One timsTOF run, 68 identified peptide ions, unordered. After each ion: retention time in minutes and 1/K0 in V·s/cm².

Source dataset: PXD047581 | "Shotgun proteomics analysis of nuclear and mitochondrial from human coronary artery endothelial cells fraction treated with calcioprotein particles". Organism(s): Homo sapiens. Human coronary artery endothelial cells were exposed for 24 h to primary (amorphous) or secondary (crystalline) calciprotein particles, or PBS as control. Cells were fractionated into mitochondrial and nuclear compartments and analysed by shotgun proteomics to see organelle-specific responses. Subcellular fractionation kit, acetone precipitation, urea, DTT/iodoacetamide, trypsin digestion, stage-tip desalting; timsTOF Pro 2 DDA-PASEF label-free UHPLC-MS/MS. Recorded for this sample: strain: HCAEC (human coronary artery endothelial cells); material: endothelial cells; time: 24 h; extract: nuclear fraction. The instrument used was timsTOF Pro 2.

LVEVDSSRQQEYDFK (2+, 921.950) RT 19.4 min; 1/K0 = 1.137
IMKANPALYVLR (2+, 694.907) RT 28.0 min; 1/K0 = 1.022
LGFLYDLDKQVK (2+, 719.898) RT 34.4 min; 1/K0 = 1.043
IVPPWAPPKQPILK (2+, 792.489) RT 33.5 min; 1/K0 = 1.087
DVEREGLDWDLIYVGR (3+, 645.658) RT 44.5 min; 1/K0 = 0.858
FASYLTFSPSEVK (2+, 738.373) RT 37.0 min; 1/K0 = 1.011
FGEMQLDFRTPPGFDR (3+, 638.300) RT 39.7 min; 1/K0 = 0.817
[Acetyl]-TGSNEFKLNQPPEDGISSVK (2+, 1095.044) RT 31.2 min; 1/K0 = 1.239
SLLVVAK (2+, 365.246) RT 23.8 min; 1/K0 = 0.725
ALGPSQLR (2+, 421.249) RT 14.3 min; 1/K0 = 0.787
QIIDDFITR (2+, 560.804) RT 33.4 min; 1/K0 = 0.880
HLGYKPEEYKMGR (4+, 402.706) RT 10.7 min; 1/K0 = 0.750
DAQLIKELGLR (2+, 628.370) RT 32.8 min; 1/K0 = 0.954
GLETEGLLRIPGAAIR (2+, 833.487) RT 38.9 min; 1/K0 = 1.129
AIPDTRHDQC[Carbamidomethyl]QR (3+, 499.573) RT 7.2 min; 1/K0 = 0.756
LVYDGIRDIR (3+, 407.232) RT 21.8 min; 1/K0 = 0.785
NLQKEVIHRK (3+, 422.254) RT 7.2 min; 1/K0 = 0.723
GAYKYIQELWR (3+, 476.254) RT 32.5 min; 1/K0 = 0.761
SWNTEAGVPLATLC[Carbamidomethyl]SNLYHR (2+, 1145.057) RT 41.3 min; 1/K0 = 1.250
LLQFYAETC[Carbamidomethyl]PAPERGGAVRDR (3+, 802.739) RT 23.4 min; 1/K0 = 0.962
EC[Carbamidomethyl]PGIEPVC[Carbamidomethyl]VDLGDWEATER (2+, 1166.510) RT 44.2 min; 1/K0 = 1.236
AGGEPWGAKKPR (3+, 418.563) RT 7.8 min; 1/K0 = 0.734
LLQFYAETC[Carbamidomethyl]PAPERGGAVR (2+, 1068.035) RT 27.2 min; 1/K0 = 1.241
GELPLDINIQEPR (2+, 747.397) RT 39.6 min; 1/K0 = 0.998
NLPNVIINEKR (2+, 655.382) RT 20.2 min; 1/K0 = 0.965
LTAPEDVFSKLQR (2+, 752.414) RT 31.2 min; 1/K0 = 1.054
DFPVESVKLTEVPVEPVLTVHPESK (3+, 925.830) RT 44.8 min; 1/K0 = 1.071
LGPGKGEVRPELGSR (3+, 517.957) RT 11.8 min; 1/K0 = 0.843
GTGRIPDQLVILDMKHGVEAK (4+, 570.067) RT 29.9 min; 1/K0 = 0.855
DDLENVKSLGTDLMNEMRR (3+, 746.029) RT 43.0 min; 1/K0 = 0.986
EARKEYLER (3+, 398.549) RT 7.8 min; 1/K0 = 0.738
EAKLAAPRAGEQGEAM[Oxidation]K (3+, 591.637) RT 16.0 min; 1/K0 = 0.882
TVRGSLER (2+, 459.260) RT 7.1 min; 1/K0 = 0.816
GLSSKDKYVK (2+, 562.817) RT 7.2 min; 1/K0 = 0.905
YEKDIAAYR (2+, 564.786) RT 10.2 min; 1/K0 = 0.890
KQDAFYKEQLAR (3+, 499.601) RT 11.2 min; 1/K0 = 0.808
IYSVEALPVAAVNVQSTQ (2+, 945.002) RT 44.8 min; 1/K0 = 1.133
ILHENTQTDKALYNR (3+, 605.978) RT 11.1 min; 1/K0 = 0.894
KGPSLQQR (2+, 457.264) RT 8.8 min; 1/K0 = 0.797
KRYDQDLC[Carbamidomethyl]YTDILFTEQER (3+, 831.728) RT 34.8 min; 1/K0 = 0.945
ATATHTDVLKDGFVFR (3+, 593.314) RT 26.9 min; 1/K0 = 0.875
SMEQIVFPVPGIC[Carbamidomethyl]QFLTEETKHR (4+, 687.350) RT 50.0 min; 1/K0 = 0.884
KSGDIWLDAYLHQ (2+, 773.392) RT 37.2 min; 1/K0 = 1.036
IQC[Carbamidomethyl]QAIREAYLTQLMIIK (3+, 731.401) RT 46.5 min; 1/K0 = 0.965
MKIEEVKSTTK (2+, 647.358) RT 8.3 min; 1/K0 = 0.946
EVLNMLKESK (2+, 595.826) RT 17.9 min; 1/K0 = 0.919
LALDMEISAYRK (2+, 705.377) RT 28.9 min; 1/K0 = 1.007
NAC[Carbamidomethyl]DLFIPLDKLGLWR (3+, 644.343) RT 51.0 min; 1/K0 = 0.835
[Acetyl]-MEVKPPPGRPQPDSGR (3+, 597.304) RT 15.4 min; 1/K0 = 0.894
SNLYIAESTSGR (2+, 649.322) RT 16.6 min; 1/K0 = 0.938
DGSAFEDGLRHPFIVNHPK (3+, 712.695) RT 25.4 min; 1/K0 = 0.945
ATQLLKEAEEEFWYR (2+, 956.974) RT 41.4 min; 1/K0 = 1.149
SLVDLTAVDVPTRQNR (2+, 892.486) RT 31.6 min; 1/K0 = 1.140
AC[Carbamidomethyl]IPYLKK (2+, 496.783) RT 14.7 min; 1/K0 = 0.842
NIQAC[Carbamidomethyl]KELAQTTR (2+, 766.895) RT 11.5 min; 1/K0 = 1.034
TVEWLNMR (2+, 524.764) RT 29.4 min; 1/K0 = 0.841
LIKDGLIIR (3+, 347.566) RT 21.6 min; 1/K0 = 0.730
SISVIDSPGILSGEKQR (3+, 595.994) RT 29.1 min; 1/K0 = 0.891
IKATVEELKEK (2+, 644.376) RT 9.9 min; 1/K0 = 0.964
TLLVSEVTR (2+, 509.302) RT 23.1 min; 1/K0 = 0.853
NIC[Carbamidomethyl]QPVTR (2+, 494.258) RT 9.8 min; 1/K0 = 0.819
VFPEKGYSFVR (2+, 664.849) RT 21.8 min; 1/K0 = 0.974
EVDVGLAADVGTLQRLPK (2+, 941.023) RT 38.2 min; 1/K0 = 1.234
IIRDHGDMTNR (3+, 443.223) RT 7.4 min; 1/K0 = 0.759
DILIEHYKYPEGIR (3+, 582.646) RT 28.3 min; 1/K0 = 0.852
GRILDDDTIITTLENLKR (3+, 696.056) RT 43.6 min; 1/K0 = 0.955
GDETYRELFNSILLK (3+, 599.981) RT 45.6 min; 1/K0 = 0.820
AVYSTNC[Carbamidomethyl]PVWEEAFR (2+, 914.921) RT 38.8 min; 1/K0 = 1.095